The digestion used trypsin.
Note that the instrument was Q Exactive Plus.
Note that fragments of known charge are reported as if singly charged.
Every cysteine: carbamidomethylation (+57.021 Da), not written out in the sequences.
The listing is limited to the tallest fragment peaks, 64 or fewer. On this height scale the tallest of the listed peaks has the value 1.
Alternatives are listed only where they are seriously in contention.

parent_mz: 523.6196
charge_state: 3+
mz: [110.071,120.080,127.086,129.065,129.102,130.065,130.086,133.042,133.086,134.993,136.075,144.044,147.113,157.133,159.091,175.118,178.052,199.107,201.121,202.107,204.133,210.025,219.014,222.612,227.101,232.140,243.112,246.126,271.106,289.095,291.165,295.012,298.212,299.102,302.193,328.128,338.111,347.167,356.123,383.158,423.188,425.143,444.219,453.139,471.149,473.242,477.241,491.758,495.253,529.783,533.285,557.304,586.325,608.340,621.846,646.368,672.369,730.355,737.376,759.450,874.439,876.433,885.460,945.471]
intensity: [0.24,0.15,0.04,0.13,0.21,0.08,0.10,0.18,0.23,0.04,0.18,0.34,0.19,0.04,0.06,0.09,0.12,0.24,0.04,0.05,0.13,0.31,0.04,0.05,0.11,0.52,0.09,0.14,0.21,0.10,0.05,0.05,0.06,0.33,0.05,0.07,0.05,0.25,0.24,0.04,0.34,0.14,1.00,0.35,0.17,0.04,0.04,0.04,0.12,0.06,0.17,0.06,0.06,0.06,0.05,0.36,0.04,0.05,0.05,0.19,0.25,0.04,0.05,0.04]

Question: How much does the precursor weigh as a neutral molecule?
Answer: The calculation (m/z − 1.00728) × 3 returns 1567.837 Da.

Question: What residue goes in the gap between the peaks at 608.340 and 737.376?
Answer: The difference is 129.036, which corresponds to glutamate (E), residue mass 129.043.

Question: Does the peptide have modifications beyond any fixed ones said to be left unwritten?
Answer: No.

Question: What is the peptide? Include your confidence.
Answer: {"AGPTALLAHEIGFGSK": 0.99}

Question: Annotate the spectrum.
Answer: H immonium 110.071, F immonium 120.080, b2 129.065, y1-H2O 129.102, y1-NH3 130.086, y1 147.113, y3 291.165, y9++ 473.242, y5-H2O 477.241, y5 495.253, y10++ 529.783, b12-H2O++ 557.304, y11++ 586.325, y6 608.340, y12++ 621.846, y13++ 672.369, y7 737.376, y8 874.439, y9 945.471

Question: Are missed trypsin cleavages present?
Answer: There are none.